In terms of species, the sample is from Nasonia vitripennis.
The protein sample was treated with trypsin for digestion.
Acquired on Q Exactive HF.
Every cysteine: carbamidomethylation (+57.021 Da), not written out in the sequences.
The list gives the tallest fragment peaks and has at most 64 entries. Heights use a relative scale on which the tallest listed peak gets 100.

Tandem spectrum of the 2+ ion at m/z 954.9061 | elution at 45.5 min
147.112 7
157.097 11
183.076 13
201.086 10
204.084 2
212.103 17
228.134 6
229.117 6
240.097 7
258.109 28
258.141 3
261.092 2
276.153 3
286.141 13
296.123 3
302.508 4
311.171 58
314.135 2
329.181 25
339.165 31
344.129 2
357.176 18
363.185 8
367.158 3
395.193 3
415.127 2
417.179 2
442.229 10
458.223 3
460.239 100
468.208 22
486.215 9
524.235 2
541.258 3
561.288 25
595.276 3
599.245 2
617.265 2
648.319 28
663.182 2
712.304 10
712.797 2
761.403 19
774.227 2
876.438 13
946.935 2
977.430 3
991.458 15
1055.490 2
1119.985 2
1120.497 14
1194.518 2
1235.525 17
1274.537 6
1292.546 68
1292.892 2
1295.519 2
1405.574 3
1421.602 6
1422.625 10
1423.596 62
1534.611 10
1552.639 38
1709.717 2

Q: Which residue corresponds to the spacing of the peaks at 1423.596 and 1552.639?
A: Subtraction gives 129.043, which matches the residue mass of glutamate (E) (129.043).

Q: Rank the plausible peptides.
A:
  EAGVEMGDEDDLSTPSEK | very high, 99%

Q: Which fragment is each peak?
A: y4 = 460.239 | y12 = 1292.546 | y13 = 1423.596 | y14 = 1552.639 | b4-H2O = 339.165 | y6 = 648.319 | b3 = 258.109 | a4 = 329.181 | y5 = 561.288 | b5-H2O = 468.208 | y7 = 761.403 | b4 = 357.176 | y11 = 1235.525 | y9 = 991.458 | y10 = 1120.497 | y8 = 876.438 | internal GVE = 286.141 | b2-H2O = 183.076 | internal GV = 157.097 | y13^2+ = 712.304 | y4-H2O = 442.229 | y14-H2O = 1534.611 | b2 = 201.086 | b5 = 486.215 | y3 = 363.185 | y1 = 147.112 | b3-H2O = 240.097 | internal AGV = 228.134 | y12-H2O = 1274.537 | internal VE = 229.117 | internal PSE-H2O = 296.123 | y2-H2O = 258.141 | y2 = 276.153 | y13-H2O = 1405.574 | a5 = 458.223 | b6 = 617.265 | internal EM = 261.092 | b6-H2O = 599.245 | internal PSE = 314.135 | internal GVEM = 417.179